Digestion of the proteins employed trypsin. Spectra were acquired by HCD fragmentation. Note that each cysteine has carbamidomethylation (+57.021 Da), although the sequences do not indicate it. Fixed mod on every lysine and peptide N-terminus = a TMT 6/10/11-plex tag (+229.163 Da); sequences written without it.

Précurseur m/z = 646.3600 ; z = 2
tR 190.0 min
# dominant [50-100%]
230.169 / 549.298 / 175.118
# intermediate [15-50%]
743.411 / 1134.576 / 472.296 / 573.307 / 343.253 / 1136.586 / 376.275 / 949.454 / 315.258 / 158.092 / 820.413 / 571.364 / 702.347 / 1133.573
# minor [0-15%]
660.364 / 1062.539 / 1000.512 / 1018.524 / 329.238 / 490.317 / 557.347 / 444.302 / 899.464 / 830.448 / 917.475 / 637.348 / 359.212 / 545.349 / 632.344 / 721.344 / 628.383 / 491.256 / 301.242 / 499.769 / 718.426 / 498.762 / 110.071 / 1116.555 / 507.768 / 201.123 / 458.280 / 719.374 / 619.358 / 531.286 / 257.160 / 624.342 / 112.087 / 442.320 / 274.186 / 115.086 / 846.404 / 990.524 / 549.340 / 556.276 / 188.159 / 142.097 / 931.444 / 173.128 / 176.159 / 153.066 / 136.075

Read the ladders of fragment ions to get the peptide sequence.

Converting the precursor at m/z 646.3600 (2+) to neutral mass gives 1290.705 Da.

We read the y series from the C-terminus, starting from water plus a proton (19.018):
y1 175.118: +156.100 = R
y2 274.186: +99.068 = V
y? 549.298: +275.112 = possibly F + Q, or M(+15.99) + Q (order not shown)
y? 721.344: +172.046 = possibly D + G (order not shown)
y? 820.413: +99.069 = V
y? 949.454: +129.041 = E
The gap from the last y ion to the whole peptide (MH+) is 342.26, which corresponds to L/I with the terminal +229.16

With a proton (1.007) as the starting point, the b ladder from the N-terminus reads:
b1 343.253: +342.246 = L/I with the terminal +229.16
b2 472.296: +129.043 = E
b3 571.364: +99.068 = V
b4 628.383: +57.019 = G
b5 743.411: +115.028 = D
b6 830.448: +87.037 = S
b7 917.475: +87.027 = S
b8 1018.524: +101.049 = T
Interval from the last b ion to the full peptide (MH+ less H2O): 255.18 = possibly R + V (order not shown)

The match is the peptide LEVGDSSTVR. Its calculated mass is 1290.698 Da. Note that the steps do not separate L from I.

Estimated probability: 0.90
Peak assignments: 112.087 [Imm-R-NH3] | 158.092 [y1-NH3] | 173.128 [int(TV-CO)] | 175.118 [y1] | 201.123 [int(TV)] | 230.169 [intact tag] | 257.160 [y2-NH3] | 274.186 [y2] | 315.258 [a1] | 343.253 [b1] | 444.302 [a2] | 472.296 [b2] | 531.286 [y5-H2O] | 549.298 [y5] | 571.364 [b3] | 628.383 [b4] | 637.348 [parent-H2O^2+] | 721.344 [y7] | 743.411 [b5] | 820.413 [y8] | 830.448 [b6] | 899.464 [b7-H2O] | 917.475 [b7] | 931.444 [y9-H2O] | 949.454 [y9] | 990.524 [a8] | 1000.512 [b8-H2O] | 1018.524 [b8]